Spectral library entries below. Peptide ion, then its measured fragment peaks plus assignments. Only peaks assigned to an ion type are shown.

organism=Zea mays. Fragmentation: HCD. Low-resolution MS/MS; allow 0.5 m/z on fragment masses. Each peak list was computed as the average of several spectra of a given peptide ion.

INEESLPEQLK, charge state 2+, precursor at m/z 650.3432
147.09=13 [y1] | 211.13=13 [b2-NH3]
228.09=27 [b2] | 243.03=33 [y2-NH3]
260.18=10 [y2] | 329.11=9 [a3]
340.07=9 [b3-NH3] | 355.06=39 [y6-H2O++]
357.10=19 [b3] | 370.10=8 [y3-H2O]
371.20=13 [y3-NH3] | 388.21=9 [y3]
468.18=11 [b4-H2O] | 469.14=11 [b4-NH3]
517.28=11 [y4] | 614.28=100 [y5]
615.23=35 [y5 M+1] | 669.32=7 [b6-NH3]
727.33=16 [y6] | 814.43=26 [y7]
815.39=17 [y7 M+1] | 943.42=24 [y8]
944.44=13 [y8 M+1] | 1072.41=24 [y9]
1073.47=17 [y9 M+1] | 1186.55=10 [y10]
1187.55=7 [y10 M+1]
Posterior probability: 0.99

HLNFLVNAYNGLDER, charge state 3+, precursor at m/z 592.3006
136.00=100 [imm Y] | 175.13=47 [y1]
183.17=13 [b3++] | 251.19=29 [b2]
295.20=35 [y5++] | 304.21=99 [y2]
313.35=18 [b5++] | 347.25=15 [b3-H2O]
365.29=15 [b3] | 419.28=21 [y3]
455.26=13 [b8++] | 484.32=16 [a4]
512.34=86 [b4] | 513.38=25 [b4 M+1]
532.38=12 [y4] | 589.42=51 [y5]
597.44=25 [a5] | 625.45=86 [b5]
626.44=29 [b5 M+1] | 686.42=31 [y6-NH3]
687.43=12 [y6-NH3 M+1] | 703.44=96 [y6]
704.41=38 [y6 M+1] | 724.51=52 [b6]
725.49=19 [b6 M+1] | 838.56=31 [b7]
839.54=16 [b7 M+1] | 849.47=16 [y7-NH3]
866.50=59 [y7] | 867.47=23 [y7 M+1]
909.59=25 [b8] | 910.57=14 [b8 M+1]
937.53=21 [y8] | 1034.53=11 [y9-NH3]
1051.57=37 [y9] | 1052.56=12 [y9 M+1]
Posterior probability: 0.99

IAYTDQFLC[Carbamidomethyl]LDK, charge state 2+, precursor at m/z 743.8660
157.15=67 [a2] | 245.17=7 [y2-NH3]
421.27=13 [a4] | 535.36=100 [y4]
678.52=12 [y11-H2O++] | 734.71=8 [prec-H2O++]
795.53=67 [y6] | 923.54=44 [y7]
924.51=17 [y7 M+1] | 1038.57=98 [y8]
1039.60=36 [y8 M+1] | 1139.62=100 [y9]
1140.60=39 [y9 M+1] | 1302.64=55 [y10]
1373.73=29 [y11] | 1374.71=14 [y11 M+1]
Posterior probability: 0.99

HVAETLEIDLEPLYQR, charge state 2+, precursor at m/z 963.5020
136.01=8 [imm Y] | 175.27=9 [y1]
209.24=100 [a2] | 237.23=82 [b2]
290.25=34 [b3-H2O] | 308.27=14 [b3]
437.34=19 [b4] | 466.35=8 [y3]
520.35=11 [b5-H2O] | 538.39=9 [b5]
633.47=9 [b6-H2O] | 651.47=13 [b6]
652.46=7 [b6 M+1] | 659.47=11 [y5-NH3]
676.51=55 [y5] | 677.51=22 [y5 M+1]
780.48=23 [b7] | 781.47=10 [b7 M+1]
805.52=15 [y6] | 893.62=11 [b8]
918.64=43 [y7] | 919.63=23 [y7 M+1]
954.84=14 [prec-H2O++] | 1008.62=14 [b9]
1009.73=8 [b9 M+1] | 1033.65=30 [y8]
1034.64=20 [y8 M+1] | 1146.68=30 [y9]
1147.68=21 [y9 M+1] | 1250.71=11 [b11]
1251.69=7 [b11 M+1] | 1275.79=34 [y10]
1276.75=26 [y10 M+1] | 1388.88=22 [y11]
1389.86=20 [y11 M+1] | 1489.88=23 [y12]
1490.87=22 [y12 M+1] | 1618.94=16 [y13]
1619.91=11 [y13 M+1] | 1690.00=65 [y14]
1690.98=72 [y14 M+1] | 1788.97=7 [y15]
1790.00=9 [y15 M+1]
Posterior probability: 0.99